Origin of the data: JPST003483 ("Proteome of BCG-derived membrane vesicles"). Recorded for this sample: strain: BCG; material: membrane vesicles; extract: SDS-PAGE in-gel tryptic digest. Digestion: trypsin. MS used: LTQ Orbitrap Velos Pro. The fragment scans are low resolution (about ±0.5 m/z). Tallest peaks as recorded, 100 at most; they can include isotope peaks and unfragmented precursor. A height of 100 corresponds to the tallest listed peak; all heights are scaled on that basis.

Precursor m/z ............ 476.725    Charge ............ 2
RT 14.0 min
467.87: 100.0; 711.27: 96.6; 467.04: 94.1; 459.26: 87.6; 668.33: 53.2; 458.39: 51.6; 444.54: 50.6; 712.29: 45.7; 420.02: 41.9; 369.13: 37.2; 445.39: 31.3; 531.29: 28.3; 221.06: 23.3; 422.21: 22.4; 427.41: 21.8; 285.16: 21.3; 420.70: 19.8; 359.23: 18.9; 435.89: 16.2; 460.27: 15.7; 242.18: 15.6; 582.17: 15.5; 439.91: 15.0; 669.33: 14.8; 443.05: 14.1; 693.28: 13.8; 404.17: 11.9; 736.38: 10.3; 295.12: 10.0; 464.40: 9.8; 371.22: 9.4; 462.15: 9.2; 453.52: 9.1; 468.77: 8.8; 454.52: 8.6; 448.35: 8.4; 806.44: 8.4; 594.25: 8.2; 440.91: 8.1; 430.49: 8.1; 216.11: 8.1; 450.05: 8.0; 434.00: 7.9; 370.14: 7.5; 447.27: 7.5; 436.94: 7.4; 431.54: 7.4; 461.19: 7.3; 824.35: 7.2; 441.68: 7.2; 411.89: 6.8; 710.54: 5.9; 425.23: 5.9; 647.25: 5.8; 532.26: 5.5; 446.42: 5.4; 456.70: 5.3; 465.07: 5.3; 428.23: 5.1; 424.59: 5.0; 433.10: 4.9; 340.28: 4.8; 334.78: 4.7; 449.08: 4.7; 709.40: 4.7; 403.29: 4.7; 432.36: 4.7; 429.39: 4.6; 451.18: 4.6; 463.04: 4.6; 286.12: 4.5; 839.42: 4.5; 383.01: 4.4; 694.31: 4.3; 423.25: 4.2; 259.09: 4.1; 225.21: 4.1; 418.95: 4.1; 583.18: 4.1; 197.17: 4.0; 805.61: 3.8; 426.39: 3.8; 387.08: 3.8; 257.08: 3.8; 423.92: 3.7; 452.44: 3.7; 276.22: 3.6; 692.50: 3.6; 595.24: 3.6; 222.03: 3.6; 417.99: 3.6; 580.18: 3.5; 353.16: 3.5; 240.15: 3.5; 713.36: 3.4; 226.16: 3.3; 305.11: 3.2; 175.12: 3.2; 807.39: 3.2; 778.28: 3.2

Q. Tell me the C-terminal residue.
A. R = arginine.

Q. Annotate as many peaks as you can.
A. y_1 +R 175.12, y_3 +LA 359.23, y_5 +GD 531.29, y_6 +H 668.33, b_2 +M(ox)H 285.16, b_3 +H 422.21, b_5 +GD 594.25, b_7 +LA 778.28, b_3-H2O 404.17, a_2 257.08, prec-H2O(2+) 467.87, b_3 M+1 423.25, y_5 M+1 532.26, b_5 M+1 595.24, y_6 M+1 669.33

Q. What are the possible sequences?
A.
1. M(ox)HHGDLAR, 0.95

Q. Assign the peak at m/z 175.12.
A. That peak, m/z 175.12, is y_1: the last residue (R), charge 1+.

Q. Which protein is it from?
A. HTH-type transcriptional regulator RamB (ramB, P9WMI1), residues 173 to 180.

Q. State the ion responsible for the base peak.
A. The peak at m/z 467.87 is assigned to prec-H2O(2+), which represents the whole peptide after loss of water.